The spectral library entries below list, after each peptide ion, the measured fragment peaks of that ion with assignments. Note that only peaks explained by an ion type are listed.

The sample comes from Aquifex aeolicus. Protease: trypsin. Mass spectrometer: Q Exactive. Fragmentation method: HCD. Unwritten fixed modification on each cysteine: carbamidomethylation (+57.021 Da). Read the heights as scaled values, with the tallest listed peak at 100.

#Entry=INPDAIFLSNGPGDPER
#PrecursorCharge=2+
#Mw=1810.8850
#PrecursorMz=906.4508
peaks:
175.12	8.9 = y1
200.14	2.9 = a2
211.11	4.6 = b2-NH3
213.09	14.8 = internal PD
228.13	17.2 = b2
284.12	45.8 = internal PDA
327.13	2.6 = internal NPD
332.20	2.8 = internal AIF
397.21	24.7 = internal PDAI
398.17	10.4 = internal NPDA
401.21	91.2 = y3
423.19	5.7 = b4-NH3
440.22	3.8 = b4
483.26	3.9 = a5
494.22	15.1 = b5-NH3
511.25	19.4 = b5
544.28	14.1 = internal PDAIF
596.34	2.6 = a6
607.31	5.9 = b6-NH3
624.34	11.5 = b6
670.31	19.1 = y6
727.34	30.9 = y7
754.38	5.9 = b7-NH3
771.41	8.0 = b7
784.37	5.4 = y15-NH3²⁺
792.88	21.3 = y15²⁺
824.36	2.7 = y8-NH3
841.38	24.9 = y8
911.39	4.3 = y9-NH3
928.41	68.1 = y9
1024.47	3.2 = y10-NH3
1041.50	51.5 = y10
1171.54	6.8 = y11-NH3
1188.56	100.0 = y11
1301.65	25.6 = y12
1372.69	13.2 = y13
1487.71	5.1 = y14
1567.74	2.9 = y15-NH3
1584.77	23.2 = y15
Conf.: 99%

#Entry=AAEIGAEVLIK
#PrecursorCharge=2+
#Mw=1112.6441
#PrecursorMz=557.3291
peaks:
260.20	12.9 = y2
272.12	61.7 = b3
357.18	12.4 = internal GAEV
373.28	11.6 = y3
472.35	15.1 = y4
601.40	11.3 = y5
672.43	12.4 = y6
729.45	100.0 = y7
842.54	44.6 = y8
971.58	17.5 = y9
Conf.: 99%

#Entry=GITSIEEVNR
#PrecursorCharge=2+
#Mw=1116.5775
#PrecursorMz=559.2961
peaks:
161.09	8.4 = internal TS-CO
171.08	9.1 = internal TS-H2O
171.11	31.1 = b2
173.13	5.8 = internal SI-CO
175.12	13.0 = y1
189.09	9.3 = internal TS
201.12	3.7 = internal SI
215.14	4.0 = internal IT
243.13	4.2 = internal IE
244.16	2.0 = a3
254.15	5.2 = b3-H2O
272.14	2.7 = y2-NH3
272.16	9.6 = b3
289.16	7.8 = y2
341.18	16.0 = b4-H2O
359.19	4.2 = b4
380.20	4.0 = y6²⁺
388.23	14.5 = y3
454.27	4.1 = b5-H2O
517.27	28.1 = y4
550.29	3.7 = prec-H2O²⁺
628.31	7.6 = y5-H2O
646.31	100.0 = y5
759.40	50.5 = y6
829.41	3.1 = y7-NH3
846.43	66.7 = y7
947.48	68.6 = y8
Conf.: 99%

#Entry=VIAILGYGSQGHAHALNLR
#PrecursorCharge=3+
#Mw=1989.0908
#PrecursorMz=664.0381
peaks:
157.13	21.1 = internal IA-CO
175.12	12.1 = y1
185.13	9.8 = internal IA
185.16	63.0 = a2
213.16	47.2 = b2
284.20	66.1 = b3
298.21	9.0 = internal IAI
369.29	12.1 = a4
397.28	17.1 = b4
515.32	6.3 = y4
550.29	8.8 = y10-NH3²⁺
586.37	15.5 = y5
602.32	9.9 = y11²⁺
630.83	25.3 = y12²⁺
712.36	24.6 = y13²⁺
723.43	12.2 = y6
731.87	10.3 = y14-H2O²⁺
732.37	11.4 = y14-H2O²⁺ isotope
740.87	100.0 = y14²⁺
788.42	7.5 = y15-H2O²⁺
788.91	8.8 = y15-NH3²⁺
794.46	21.6 = y7
797.42	94.2 = y15²⁺
853.96	24.2 = y16²⁺
889.48	68.0 = y17²⁺
988.55	14.5 = y9
1260.67	8.2 = y12
Conf.: 99%